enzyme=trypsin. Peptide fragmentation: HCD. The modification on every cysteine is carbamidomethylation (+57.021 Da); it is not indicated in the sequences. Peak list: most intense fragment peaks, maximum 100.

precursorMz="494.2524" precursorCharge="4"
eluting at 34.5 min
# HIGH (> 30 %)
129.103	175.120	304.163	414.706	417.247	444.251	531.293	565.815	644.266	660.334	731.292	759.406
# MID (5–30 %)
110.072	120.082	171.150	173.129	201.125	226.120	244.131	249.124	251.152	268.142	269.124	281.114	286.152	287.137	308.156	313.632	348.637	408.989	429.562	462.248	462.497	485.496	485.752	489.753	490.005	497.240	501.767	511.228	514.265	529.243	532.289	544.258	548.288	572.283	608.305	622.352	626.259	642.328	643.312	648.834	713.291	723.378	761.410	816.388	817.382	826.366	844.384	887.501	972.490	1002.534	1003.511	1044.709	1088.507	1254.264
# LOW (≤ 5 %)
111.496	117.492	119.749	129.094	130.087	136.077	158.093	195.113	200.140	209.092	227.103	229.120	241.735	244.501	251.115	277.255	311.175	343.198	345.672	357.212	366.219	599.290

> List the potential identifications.
1) ERENDSLKDKVENLER (prob. 0.99)

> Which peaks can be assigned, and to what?
175.120 [y1]; 304.163 [y2]; 417.247 [y3]; 531.293 [y4]; 660.334 [y5]; 759.406 [y6]; 887.501 [y7]; 444.251 [y7++]; 1002.534 [y8]; 501.767 [y8++]; 565.815 [y9++]; 622.352 [y10++]; 286.152 [b2]; 529.243 [b4]; 644.266 [b5]; 731.292 [b6]; 844.384 [b7]; 544.258 [b9++]; 608.305 [b10++]; 158.093 [y1-NH3]; 287.137 [y2-NH3]; 514.265 [y4-NH3]; 642.328 [y5-H2O]; 643.312 [y5-NH3]; 268.142 [b2-H2O]; 269.124 [b2-NH3]; 511.228 [b4-H2O]; 626.259 [b5-H2O]; 313.632 [b5-H2O++]; 713.291 [b6-H2O]; 826.366 [b7-H2O]; 648.834 [b11-H2O++]; 816.388 [a7]; 489.753 [precursor-H2O++++]; 173.129 [int(SL-CO)]; 201.125 [int(SL)]; 229.120 [int(VE)]; 244.131 [int(KD)]; 343.198 [int(DKV)]; 357.212 [int(LKD)]; 490.005 [precursor-H2O++++ M+1]

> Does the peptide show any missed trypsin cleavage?
missed=3; after R2, K8 and K10.

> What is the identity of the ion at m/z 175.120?
m/z 175.120 corresponds to y1, i.e. the last residue (R), charge 1+.

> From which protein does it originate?
Centromere protein F (CENPF, P49454), residues 2146 to 2161.